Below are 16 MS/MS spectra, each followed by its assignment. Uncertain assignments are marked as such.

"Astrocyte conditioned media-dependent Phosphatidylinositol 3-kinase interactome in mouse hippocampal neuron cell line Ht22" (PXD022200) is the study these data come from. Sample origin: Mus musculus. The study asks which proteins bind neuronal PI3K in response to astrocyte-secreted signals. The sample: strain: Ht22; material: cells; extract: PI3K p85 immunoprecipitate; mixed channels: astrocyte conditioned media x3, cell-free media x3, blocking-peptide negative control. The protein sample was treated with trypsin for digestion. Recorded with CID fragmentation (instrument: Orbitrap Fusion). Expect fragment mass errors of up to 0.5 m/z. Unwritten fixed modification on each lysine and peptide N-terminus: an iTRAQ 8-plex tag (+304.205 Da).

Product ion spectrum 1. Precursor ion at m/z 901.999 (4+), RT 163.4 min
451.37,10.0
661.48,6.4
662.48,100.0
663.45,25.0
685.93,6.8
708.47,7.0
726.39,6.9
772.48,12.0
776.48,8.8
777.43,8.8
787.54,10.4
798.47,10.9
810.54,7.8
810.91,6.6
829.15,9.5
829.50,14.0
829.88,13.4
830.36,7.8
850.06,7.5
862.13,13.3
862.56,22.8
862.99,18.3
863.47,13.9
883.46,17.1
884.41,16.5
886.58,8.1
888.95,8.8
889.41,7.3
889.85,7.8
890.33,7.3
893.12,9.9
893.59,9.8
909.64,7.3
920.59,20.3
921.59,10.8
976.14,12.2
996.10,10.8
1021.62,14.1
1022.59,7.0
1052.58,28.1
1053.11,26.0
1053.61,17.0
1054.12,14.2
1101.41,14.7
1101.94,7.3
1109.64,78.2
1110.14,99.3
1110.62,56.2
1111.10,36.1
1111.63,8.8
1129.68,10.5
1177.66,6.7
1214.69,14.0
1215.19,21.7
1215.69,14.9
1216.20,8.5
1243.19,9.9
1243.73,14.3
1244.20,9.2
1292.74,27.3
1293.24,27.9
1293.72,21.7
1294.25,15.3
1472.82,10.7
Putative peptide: MALNLWPVPHGLEDLLNPIGVTGSNPNK
Reliability: 90%
PTMs: only the fixed ones
Species: Mus musculus
Measured neutral mass: 3603.967 Da
Fragment ions: 451.37 is y1 | 662.48 is y3 | 663.45 is y3 M+1 | 776.48 is y4 | 829.50 is b5-H2O | 920.59 is y6 | 921.59 is y6 M+1 | 996.10 is b15++ or y25+++ | 1021.62 is y7 | 1022.59 is y7 M+1 | 1052.58 is b16++ | 1109.64 is b17++ | 1177.66 is y9 | 1214.69 is b19++ | 1243.19 is b20++ | 1292.74 is b21++

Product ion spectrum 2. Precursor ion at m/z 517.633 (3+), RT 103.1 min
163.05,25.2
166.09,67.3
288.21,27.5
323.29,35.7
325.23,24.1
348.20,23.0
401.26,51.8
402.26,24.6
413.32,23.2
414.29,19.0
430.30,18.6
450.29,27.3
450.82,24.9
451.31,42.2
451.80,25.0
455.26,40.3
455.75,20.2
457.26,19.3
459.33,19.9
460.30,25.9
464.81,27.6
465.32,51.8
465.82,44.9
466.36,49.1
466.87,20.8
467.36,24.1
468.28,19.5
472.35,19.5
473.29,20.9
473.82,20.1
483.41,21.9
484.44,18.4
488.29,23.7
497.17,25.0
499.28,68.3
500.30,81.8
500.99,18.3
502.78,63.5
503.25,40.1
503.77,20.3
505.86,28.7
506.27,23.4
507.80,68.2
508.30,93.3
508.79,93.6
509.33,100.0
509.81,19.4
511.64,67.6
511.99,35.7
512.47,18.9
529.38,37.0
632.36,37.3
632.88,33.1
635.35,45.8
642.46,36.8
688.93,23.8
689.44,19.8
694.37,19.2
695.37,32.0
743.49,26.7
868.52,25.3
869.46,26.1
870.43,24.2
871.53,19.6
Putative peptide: QDM(+15.99)LTLQIIR
Reliability: 90%
PTMs: oxidation on M3
Species: Mus musculus
Measured neutral mass: 1549.877 Da
Fragment ions: 288.21 is y2 | 401.26 is y3 | 455.26 is b5++ | 502.78 is y8++ or b6-H2O++ | 529.38 is y4 | 632.36 is b8++ | 642.46 is y5 | 688.93 is b9++ | 695.37 is b3 | 743.49 is y6

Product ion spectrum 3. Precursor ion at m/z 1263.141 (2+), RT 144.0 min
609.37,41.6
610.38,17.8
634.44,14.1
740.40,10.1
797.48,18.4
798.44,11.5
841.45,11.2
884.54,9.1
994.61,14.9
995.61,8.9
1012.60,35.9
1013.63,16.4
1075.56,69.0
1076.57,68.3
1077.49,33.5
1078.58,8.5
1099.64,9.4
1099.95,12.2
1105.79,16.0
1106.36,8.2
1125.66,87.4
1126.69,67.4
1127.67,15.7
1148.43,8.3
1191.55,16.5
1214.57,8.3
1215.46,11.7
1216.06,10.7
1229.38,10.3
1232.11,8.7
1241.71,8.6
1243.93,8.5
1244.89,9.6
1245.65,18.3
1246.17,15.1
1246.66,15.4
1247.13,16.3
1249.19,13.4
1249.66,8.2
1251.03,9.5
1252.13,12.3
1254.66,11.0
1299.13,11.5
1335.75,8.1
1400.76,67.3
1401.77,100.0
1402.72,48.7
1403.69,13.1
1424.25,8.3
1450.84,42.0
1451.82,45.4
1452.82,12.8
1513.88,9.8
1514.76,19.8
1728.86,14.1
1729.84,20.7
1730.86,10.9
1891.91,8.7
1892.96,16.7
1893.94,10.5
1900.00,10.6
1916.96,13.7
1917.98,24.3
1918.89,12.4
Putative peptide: ESLYSQLPIDSFTMPSYSR
Reliability: 99%
PTMs: only the fixed ones
Species: Mus musculus
Measured neutral mass: 2524.267 Da
Fragment ions: 609.37 is y5 | 610.38 is y5 M+1 | 634.44 is b3 | 740.40 is y6 | 797.48 is b4 | 798.44 is b4 M+1 | 841.45 is y7 | 884.54 is b5 | 994.61 is b6-H2O | 1012.60 is b6 | 1013.63 is b6 M+1 | 1075.56 is y9 | 1125.66 is b7 | 1126.69 is b7 M+1 | 1335.75 is b9 | 1400.76 is y12 | 1450.84 is b10 | 1451.82 is b10 M+1 | 1513.88 is y13 | 1728.86 is y15 | 1891.91 is y16 | 1900.00 is b14-NH3 | 1916.96 is b14

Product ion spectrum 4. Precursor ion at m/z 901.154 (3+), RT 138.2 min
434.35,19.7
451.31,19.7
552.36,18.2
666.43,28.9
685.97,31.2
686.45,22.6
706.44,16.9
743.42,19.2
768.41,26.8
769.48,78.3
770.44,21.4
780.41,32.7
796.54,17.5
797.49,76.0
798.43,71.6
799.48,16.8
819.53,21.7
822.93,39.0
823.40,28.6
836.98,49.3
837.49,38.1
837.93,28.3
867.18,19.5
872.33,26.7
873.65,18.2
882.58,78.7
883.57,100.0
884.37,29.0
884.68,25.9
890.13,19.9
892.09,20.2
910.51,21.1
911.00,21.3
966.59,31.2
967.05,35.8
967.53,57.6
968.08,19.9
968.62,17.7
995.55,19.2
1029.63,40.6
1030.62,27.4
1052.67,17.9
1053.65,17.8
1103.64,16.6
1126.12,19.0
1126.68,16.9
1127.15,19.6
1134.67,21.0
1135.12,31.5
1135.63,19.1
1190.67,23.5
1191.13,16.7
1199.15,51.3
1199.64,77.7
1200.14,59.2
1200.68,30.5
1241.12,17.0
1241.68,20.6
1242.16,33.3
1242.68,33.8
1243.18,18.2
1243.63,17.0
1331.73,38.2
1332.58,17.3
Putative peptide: ESGQLFHIDFGHFLGNFK
Reliability: 99%
PTMs: only the fixed ones
Measured neutral mass: 2700.440 Da
Fragment ions: 434.35 is b1 or y1-NH3 | 451.31 is y1 | 552.36 is b7++ | 666.43 is b9++ | 685.97 is y9++ | 706.44 is b4 | 743.42 is y10++ | 768.41 is b11++ | 769.48 is y4 | 770.44 is y4 M+1 | 819.53 is b5 | 836.98 is b12++ | 882.58 is y5 | 910.51 is b13++ | 966.59 is b6 | 967.05 is b14++ | 995.55 is b15++ | 1029.63 is y6 | 1030.62 is y6 M+1 | 1052.67 is b16++ | 1103.64 is b7 | 1134.67 is y17++ | 1199.64 is b8-NH3 | 1331.73 is b9 | 1332.58 is b9 M+1

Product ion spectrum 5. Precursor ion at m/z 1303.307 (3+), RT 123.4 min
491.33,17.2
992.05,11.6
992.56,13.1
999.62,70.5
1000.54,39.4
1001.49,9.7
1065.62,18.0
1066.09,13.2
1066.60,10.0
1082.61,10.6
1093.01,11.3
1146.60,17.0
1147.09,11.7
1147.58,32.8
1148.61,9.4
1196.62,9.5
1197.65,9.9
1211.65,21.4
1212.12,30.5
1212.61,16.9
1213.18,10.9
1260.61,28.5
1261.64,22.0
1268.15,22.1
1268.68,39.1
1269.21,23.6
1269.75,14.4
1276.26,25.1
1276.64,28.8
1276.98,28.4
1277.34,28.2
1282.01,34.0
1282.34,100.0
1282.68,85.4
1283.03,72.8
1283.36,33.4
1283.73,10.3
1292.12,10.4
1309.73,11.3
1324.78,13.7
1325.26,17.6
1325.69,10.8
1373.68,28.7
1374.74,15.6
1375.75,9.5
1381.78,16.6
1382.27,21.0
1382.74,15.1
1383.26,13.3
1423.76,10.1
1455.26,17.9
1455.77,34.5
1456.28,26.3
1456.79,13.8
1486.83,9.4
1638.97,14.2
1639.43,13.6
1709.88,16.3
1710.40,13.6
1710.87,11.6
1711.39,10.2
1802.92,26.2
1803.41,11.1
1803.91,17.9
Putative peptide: ADNNFNKEQQNAFYEILNM(+15.99)PNLNEEQR
Reliability: 90%
PTMs: oxidation on M19
Species: Staphylococcus aureus
Measured neutral mass: 3906.899 Da
Fragment ions: 491.33 is b2 | 992.05 is b12++ | 999.62 is y8 | 1000.54 is y8 M+1 | 1065.62 is b13++ | 1146.60 is y9 | 1147.09 is b14++ | 1211.65 is b15++ | 1260.61 is y10 | 1261.64 is y10 M+1 | 1268.15 is b16++ | 1324.78 is b17++ | 1373.68 is y11 | 1374.74 is y11 M+1 | 1381.78 is b18++ | 1455.26 is b19++ | 1486.83 is y12 | 1803.41 is b25++

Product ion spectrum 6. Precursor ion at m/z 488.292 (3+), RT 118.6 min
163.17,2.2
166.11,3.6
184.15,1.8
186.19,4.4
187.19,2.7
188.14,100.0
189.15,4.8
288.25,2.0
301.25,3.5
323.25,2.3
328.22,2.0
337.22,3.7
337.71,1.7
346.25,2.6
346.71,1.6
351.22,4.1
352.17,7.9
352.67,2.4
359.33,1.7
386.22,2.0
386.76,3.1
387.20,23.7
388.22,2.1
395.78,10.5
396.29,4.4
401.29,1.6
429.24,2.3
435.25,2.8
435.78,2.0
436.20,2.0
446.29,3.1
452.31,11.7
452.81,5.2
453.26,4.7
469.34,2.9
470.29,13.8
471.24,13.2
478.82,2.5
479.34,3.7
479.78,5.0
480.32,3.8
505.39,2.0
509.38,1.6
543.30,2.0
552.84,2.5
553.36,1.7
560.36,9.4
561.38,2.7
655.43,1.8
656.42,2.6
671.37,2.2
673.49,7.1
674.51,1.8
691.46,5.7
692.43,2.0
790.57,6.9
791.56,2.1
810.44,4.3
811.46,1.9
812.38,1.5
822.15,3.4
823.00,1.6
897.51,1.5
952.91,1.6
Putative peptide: SLWVINSALR
Reliability: 99%
PTMs: only the fixed ones
Species: Mus musculus
Measured neutral mass: 1461.854 Da
Fragment ions: 288.25 is y2 | 337.22 is y6++ | 387.20 is y7++ | 395.78 is b4++ | 446.29 is y4 | 452.31 is b5++ | 552.84 is b7++ | 560.36 is y5 | 561.38 is y5 M+1 | 691.46 is b3 | 692.43 is b3 M+1 | 790.57 is b4 | 791.56 is b4 M+1

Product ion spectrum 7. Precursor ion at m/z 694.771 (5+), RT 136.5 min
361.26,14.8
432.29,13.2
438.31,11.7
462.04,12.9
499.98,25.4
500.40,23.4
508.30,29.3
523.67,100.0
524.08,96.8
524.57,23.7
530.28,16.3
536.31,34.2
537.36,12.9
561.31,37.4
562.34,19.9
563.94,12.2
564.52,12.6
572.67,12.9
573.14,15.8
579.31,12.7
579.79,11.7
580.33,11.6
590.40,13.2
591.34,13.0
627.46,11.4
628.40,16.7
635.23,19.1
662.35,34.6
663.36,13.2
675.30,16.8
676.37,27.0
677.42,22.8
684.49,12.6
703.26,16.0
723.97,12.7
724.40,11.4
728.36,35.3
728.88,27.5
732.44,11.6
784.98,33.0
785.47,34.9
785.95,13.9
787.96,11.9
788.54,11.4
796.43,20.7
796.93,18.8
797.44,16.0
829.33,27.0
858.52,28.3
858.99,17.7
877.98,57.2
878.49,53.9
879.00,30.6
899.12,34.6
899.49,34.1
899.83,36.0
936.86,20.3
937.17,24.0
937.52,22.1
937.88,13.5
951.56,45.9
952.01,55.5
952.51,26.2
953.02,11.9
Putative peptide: FNKEQQNAFYEILHLPNLTEEQR
Reliability: 98%
PTMs: only the fixed ones
Species: Staphylococcus aureus
Measured neutral mass: 3468.819 Da
Fragment ions: 432.29 is y3 | 499.98 is b3++ | 561.31 is y4 | 564.52 is b4++ | 628.40 is b5++ | 662.35 is y5 | 663.36 is y5 M+1 | 675.30 is y11++ | 784.98 is b8++ | 796.43 is y13++ | 858.52 is b9++ | 877.98 is y14++ | 899.49 is b17+++ | 951.56 is y15++

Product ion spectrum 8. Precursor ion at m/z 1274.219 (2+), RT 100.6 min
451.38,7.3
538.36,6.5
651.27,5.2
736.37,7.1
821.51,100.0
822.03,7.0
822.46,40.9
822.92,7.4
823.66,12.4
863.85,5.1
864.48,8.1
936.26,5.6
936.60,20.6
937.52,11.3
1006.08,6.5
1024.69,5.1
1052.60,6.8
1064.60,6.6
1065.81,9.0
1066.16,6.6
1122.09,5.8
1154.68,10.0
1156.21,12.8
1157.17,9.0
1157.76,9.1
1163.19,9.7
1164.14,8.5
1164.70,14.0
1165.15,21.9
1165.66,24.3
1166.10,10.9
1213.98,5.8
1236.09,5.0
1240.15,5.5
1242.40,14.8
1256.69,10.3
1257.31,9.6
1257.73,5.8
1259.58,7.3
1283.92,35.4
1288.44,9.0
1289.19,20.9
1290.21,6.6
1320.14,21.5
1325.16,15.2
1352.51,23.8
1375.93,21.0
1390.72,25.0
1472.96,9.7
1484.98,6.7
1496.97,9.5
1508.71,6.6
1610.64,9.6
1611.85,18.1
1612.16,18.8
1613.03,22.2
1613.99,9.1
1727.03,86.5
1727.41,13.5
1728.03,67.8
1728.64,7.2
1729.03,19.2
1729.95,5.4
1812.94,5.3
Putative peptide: NGFIQSLKDDPSVSK
Reliability: 99%
PTMs: only the fixed ones
Species: Staphylococcus aureus
Measured neutral mass: 2546.423 Da
Fragment ions: 451.38 is y1 | 538.36 is y2 | 736.37 is b4 | 821.51 is y5 | 864.48 is b5 | 936.60 is y6 | 937.52 is y6 M+1 | 1064.60 is b7 | 1496.97 is b8 | 1612.16 is b9 | 1613.03 is b9 M+1 | 1727.03 is b10

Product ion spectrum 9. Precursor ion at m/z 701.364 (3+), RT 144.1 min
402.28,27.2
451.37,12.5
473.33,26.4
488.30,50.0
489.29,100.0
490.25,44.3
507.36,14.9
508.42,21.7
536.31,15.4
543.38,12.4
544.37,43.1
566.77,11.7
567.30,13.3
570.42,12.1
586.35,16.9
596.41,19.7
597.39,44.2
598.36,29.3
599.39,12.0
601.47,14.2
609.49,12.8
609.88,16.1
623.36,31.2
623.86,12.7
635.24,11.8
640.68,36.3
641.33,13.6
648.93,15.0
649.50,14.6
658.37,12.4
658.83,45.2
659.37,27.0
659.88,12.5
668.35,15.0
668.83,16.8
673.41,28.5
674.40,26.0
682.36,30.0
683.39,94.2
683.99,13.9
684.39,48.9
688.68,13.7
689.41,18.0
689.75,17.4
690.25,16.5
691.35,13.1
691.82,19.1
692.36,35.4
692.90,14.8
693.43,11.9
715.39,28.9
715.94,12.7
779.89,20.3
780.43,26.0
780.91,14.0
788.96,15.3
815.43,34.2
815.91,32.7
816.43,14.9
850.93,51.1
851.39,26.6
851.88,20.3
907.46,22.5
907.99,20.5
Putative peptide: MYEQEM(+15.99)IAIEAAINR
Reliability: 85%
PTMs: oxidation on M6
Species: Mus musculus
Measured neutral mass: 2101.070 Da
Fragment ions: 402.28 is y3 | 473.33 is y4 | 544.37 is y5 | 623.36 is b7++ | 658.83 is b8++ | 673.41 is y6 | 715.39 is b9++ | 779.89 is b10++ | 815.43 is b11++ | 850.93 is b12++ | 907.46 is b13++

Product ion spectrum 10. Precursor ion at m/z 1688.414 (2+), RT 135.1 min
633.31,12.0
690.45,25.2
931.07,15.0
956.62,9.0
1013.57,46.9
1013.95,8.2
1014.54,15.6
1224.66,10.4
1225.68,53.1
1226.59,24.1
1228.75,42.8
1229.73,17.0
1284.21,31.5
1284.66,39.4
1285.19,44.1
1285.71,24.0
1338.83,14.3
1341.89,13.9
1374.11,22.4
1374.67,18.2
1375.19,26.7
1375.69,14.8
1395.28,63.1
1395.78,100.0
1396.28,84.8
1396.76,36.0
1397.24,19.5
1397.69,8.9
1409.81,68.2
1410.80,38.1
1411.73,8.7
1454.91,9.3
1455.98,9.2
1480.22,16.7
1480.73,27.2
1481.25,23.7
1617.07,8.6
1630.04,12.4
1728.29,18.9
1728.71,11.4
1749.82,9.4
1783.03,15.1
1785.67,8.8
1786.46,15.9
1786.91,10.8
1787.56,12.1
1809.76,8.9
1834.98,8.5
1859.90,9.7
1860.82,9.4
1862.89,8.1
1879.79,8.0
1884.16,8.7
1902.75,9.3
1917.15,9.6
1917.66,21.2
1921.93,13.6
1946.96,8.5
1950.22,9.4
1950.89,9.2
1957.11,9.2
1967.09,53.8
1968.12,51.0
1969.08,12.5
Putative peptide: QEAGPPEPDLAPSSQLLLGSQGTSFLK
Reliability: 90%
PTMs: only the fixed ones
Species: Mus musculus
Measured neutral mass: 3374.813 Da
Fragment ions: 633.31 is b3 | 690.45 is b4 | 956.62 is y6 | 1013.57 is b7 | 1225.68 is b9 | 1226.59 is b9 M+1 | 1228.75 is y9 | 1229.73 is y9 M+1 | 1338.83 is b10 | 1341.89 is y10 | 1409.81 is b11 | 1410.80 is b11 M+1 | 1454.91 is y11 | 1455.98 is y11 M+1 | 1783.03 is y14 | 1921.93 is b16 | 1967.09 is y16 | 1968.12 is y16 M+1

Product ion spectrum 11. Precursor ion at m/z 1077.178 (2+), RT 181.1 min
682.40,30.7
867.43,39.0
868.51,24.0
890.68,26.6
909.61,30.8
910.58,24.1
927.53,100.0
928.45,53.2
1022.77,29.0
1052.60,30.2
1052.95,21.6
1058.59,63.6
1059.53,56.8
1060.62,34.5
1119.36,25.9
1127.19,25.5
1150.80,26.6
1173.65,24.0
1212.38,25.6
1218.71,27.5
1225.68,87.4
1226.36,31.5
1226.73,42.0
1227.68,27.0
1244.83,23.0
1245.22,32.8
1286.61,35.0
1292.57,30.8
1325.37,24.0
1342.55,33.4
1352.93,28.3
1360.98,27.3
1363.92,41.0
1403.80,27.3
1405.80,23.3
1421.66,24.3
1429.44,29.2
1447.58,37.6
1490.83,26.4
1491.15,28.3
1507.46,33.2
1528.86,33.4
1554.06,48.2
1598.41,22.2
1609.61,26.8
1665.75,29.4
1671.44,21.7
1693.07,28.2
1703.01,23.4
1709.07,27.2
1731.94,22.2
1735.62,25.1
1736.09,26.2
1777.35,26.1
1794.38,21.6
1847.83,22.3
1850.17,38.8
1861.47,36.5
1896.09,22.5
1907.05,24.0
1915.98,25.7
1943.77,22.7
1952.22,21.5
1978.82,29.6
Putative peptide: LSQYLIQLVQVLK
Reliability: 45%
Other candidates: LSQYLLQLVQVLK, probability 45%
These differ only by I and L, which have the same mass.
Measured neutral mass: 2152.341 Da
Fragment ions under the best match: 890.68 is y5 | 909.61 is b5 | 1022.77 is b6 | 1150.80 is b7 | 1244.83 is y8 | 1490.83 is b10 | 1703.01 is b12 | 1736.09 is y12

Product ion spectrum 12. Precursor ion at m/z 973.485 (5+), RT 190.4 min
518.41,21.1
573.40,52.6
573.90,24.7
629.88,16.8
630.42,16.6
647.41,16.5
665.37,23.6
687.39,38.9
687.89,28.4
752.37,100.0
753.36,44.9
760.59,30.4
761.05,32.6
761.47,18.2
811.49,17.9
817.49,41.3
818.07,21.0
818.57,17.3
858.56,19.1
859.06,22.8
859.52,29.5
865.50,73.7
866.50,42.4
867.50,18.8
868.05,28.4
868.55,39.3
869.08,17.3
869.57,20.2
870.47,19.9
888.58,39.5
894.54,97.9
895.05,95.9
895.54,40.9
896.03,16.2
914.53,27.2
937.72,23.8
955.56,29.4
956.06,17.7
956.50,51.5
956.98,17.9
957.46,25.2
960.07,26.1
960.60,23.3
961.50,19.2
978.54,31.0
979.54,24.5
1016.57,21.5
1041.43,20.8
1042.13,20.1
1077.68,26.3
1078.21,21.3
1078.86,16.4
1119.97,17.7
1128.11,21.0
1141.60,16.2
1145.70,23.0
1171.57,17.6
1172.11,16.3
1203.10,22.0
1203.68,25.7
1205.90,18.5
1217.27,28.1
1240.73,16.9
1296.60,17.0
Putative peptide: LDNLQQEIDFLTALYQAELSQM(+15.99)QTQISETNVILSM(+15.99)DNNR
Reliability: 90%
PTMs: oxidation on M22 and oxidation on M35
Species: Homo sapiens
Measured neutral mass: 4862.389 Da
Fragment ions: 518.41 is y4 | 630.42 is b3-NH3 | 647.41 is b3 | 665.37 is y5 | 752.37 is y6 | 753.36 is y6 M+1 | 760.59 is b4 | 811.49 is y14++ | 865.50 is y7 | 866.50 is y7 M+1 | 888.58 is b5 | 978.54 is y8 | 979.54 is y8 M+1 | 1016.57 is b6 | 1077.68 is y9 | 1145.70 is b7 | 1240.73 is b8-H2O

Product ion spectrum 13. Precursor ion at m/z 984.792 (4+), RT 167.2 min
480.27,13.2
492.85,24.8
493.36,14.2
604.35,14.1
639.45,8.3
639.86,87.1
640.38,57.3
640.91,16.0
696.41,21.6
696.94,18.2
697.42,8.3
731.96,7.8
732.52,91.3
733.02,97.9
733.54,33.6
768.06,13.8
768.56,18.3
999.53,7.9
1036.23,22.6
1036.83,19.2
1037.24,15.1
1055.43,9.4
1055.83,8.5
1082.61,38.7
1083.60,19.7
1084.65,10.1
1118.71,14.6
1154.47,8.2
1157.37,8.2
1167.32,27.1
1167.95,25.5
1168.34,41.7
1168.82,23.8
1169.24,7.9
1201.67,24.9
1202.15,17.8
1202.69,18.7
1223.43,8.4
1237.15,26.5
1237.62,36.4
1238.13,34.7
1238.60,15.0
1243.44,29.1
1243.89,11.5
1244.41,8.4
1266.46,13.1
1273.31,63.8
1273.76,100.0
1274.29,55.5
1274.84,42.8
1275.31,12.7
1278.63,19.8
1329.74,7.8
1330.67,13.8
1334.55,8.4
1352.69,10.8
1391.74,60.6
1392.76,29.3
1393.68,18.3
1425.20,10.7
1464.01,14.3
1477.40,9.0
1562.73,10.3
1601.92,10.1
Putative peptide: TEADTEQQALPLPDLAEQFAPPDVAPPLLIK
Reliability: 90%
PTMs: only the fixed ones
Species: Mus musculus
Measured neutral mass: 3935.139 Da
Fragment ions: 492.85 is y6++ | 639.86 is b9++ | 732.52 is y11++ | 768.06 is y12++ | 999.53 is b16++ | 1055.83 is y7 | 1168.34 is y19++ | 1201.67 is b19++ | 1237.15 is b20++ | 1273.31 is y21++ | 1278.63 is b9 | 1329.74 is y22++ | 1334.55 is b22++ | 1391.74 is b10 or b23++ | 1464.01 is y11 | 1601.92 is b12

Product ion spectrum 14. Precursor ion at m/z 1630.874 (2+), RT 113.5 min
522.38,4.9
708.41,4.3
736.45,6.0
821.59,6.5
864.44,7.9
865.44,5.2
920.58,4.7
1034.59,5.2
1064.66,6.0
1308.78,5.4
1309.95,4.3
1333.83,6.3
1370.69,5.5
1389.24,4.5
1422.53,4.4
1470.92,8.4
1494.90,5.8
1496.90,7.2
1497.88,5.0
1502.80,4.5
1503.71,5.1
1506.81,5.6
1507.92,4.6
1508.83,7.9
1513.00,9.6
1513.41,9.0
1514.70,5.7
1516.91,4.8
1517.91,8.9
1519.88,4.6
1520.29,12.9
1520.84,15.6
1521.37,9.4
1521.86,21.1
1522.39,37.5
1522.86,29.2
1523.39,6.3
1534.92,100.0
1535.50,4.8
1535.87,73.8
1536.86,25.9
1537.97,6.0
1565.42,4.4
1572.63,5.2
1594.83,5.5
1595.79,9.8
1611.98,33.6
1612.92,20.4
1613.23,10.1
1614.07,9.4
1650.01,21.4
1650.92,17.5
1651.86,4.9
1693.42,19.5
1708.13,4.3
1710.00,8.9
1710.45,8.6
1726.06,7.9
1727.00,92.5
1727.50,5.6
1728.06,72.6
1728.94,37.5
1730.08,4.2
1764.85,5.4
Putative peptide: NGFIQSLKDDPSQSTNVLGEAK
Reliability: 99%
PTMs: only the fixed ones
Species: Staphylococcus aureus
Measured neutral mass: 3259.733 Da
Fragment ions: 522.38 is y2 | 736.45 is b4 | 821.59 is y5 | 864.44 is b5 | 865.44 is b5 M+1 | 920.58 is y6 | 1034.59 is y7 | 1064.66 is b7 | 1333.83 is y10-NH3 | 1496.90 is b8 | 1497.88 is b8 M+1 | 1516.91 is y12-H2O | 1517.91 is y12-NH3 | 1534.92 is y12 | 1594.83 is b9-NH3 | 1611.98 is b9 | 1612.92 is b9 M+1 | 1650.01 is y13 | 1650.92 is y13 M+1 | 1710.00 is b10-NH3 | 1727.00 is b10 | 1764.85 is y14

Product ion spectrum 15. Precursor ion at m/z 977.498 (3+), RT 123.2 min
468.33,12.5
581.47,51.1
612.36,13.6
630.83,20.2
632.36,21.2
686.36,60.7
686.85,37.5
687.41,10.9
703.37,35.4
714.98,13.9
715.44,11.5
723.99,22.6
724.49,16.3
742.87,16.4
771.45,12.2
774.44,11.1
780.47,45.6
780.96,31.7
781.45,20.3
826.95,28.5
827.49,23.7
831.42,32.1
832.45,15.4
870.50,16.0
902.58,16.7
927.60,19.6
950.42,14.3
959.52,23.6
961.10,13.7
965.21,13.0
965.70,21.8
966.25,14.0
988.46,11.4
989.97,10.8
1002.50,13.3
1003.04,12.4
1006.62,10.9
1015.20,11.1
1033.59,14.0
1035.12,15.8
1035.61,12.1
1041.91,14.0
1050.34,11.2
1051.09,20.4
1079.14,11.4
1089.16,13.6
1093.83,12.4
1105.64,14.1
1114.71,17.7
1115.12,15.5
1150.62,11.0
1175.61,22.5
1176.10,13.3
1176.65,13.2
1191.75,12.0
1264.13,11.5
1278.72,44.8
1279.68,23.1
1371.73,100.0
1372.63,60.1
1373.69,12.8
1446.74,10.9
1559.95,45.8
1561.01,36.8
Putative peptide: YIPGANLGTSPALPGDEAAGAADLDNR
Reliability: 90%
PTMs: only the fixed ones
Species: Mus musculus
Measured neutral mass: 2929.472 Da
Fragment ions: 468.33 is b1 | 581.47 is b2 | 632.36 is y5 | 686.36 is y14++ | 703.37 is y6 | 742.87 is y15++ | 771.45 is b13-H2O++ | 774.44 is y7 | 780.47 is b13++ | 826.95 is y17++ | 831.42 is y8 | 832.45 is y8 M+1 | 870.50 is y18++ | 902.58 is b6-H2O or y9 | 1015.20 is b18++ | 1033.59 is b7 | 1079.14 is b20++ | 1105.64 is b21-H2O++ | 1114.71 is b21++ | 1175.61 is y25++ | 1191.75 is b9 | 1264.13 is b24++ | 1278.72 is b10 | 1279.68 is b10 M+1 | 1371.73 is y14 | 1372.63 is y14 M+1 | 1446.74 is b12 | 1559.95 is b13 | 1561.01 is b13 M+1

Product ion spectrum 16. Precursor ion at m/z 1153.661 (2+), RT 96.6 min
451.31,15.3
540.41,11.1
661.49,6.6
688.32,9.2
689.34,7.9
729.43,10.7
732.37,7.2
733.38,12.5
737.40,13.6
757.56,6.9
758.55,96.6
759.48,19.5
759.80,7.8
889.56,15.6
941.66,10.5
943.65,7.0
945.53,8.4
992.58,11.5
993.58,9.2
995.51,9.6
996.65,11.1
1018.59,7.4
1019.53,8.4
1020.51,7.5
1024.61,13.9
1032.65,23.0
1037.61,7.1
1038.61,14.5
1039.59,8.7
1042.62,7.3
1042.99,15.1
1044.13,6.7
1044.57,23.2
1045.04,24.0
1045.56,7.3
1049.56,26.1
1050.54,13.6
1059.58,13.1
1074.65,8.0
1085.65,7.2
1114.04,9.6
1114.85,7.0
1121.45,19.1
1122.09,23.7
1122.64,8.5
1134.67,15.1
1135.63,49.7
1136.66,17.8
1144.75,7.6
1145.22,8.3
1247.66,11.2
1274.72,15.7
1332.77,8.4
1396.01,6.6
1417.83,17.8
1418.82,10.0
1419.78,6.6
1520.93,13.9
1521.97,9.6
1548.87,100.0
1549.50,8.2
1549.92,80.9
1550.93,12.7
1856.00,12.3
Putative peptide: TREELVSQGIMPPLK
Reliability: 90%
PTMs: only the fixed ones
Species: Mus musculus
Measured neutral mass: 2305.307 Da
Fragment ions: 451.31 is y1 | 661.49 is y3 | 758.55 is y4 | 759.48 is y4 M+1 | 889.56 is y5 | 1032.65 is b6 | 1042.62 is y7-NH3 | 1059.58 is y7 | 1144.75 is parent-H2O++ | 1247.66 is b8 | 1274.72 is y9 | 1417.83 is b10 | 1418.82 is b10 M+1 | 1548.87 is b11 | 1856.00 is b14